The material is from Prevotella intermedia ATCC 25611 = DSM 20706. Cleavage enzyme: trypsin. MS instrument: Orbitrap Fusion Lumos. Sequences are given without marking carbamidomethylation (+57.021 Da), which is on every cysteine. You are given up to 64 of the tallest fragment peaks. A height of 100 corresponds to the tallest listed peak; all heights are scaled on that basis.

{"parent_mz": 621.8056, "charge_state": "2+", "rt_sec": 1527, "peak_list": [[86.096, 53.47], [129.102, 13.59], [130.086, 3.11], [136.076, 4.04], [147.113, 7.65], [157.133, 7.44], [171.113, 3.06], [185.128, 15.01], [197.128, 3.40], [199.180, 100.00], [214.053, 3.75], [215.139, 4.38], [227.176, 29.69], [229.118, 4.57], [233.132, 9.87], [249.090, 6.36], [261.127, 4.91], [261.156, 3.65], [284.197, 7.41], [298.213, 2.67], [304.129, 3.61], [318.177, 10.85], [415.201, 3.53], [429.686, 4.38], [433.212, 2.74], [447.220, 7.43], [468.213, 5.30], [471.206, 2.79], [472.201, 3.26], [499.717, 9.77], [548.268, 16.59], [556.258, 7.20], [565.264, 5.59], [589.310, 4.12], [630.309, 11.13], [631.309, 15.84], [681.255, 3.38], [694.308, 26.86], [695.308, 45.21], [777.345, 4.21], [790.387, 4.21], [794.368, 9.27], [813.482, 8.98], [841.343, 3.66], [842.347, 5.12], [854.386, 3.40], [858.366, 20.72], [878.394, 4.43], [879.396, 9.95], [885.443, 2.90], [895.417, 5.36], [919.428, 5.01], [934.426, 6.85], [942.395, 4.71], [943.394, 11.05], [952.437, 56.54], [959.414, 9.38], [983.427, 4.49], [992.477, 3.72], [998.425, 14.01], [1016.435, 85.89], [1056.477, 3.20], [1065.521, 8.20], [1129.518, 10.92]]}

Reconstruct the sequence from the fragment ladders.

Precursor: m/z 621.8056; charge: 2+; neutral mass: 1241.597 Da.

Beginning at water plus a proton (19.018), read the y ions from the C-terminus:
y1 147.113: +128.095 = K
y2 261.156: +114.043 = N
y3 318.177: +57.021 = G
y4 447.220: +129.043 = E
y5 548.268: +101.048 = T
y6 695.308: +147.040 = M(+15.99)
y7 858.366: +163.058 = Y
y8 959.414: +101.048 = T
y9 1016.435: +57.021 = G
y10 1129.518: +113.083 = L/I
Last y ion to whole peptide (MH+): 113.09 = L/I

The b ions, taken from the N-terminus, build up from a proton (1.007):
b2 227.176: +226.169 = possibly L/I + L/I
b3 284.197: +57.021 = G

Record: peptide LLGTYM[Oxidation]TEGNK, matched; mass 1241.596 Da, calculated. The masses do not tell L from I, so that choice is not read from the ladders.

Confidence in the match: 0.99
Peak assignments: 86.096 is imm L/I; 129.102 is y1-H2O; 130.086 is y1-NH3; 136.076 is imm Y; 147.113 is y1; 171.113 is internal-LG; 199.180 is a2; 227.176 is b2; 249.090 is internal-M[Oxidation]T; 261.156 is y2; 284.197 is b3; 318.177 is y3; 429.686 is y7++; 447.220 is y4; 471.206 is y8-H2O++; 499.717 is y9-H2O++; 548.268 is y5; 556.258 is y10-H2O++; 565.264 is y10++; 631.309 is y6-CH4SO; 695.308 is y6; 794.368 is y7-CH4SO; 841.343 is y7-NH3; 858.366 is y7; 895.417 is y8-CH4SO; 942.395 is y8-NH3; 952.437 is y9-CH4SO; 959.414 is y8; 998.425 is y9-H2O; 1016.435 is y9; 1065.521 is y10-CH4SO; 1129.518 is y10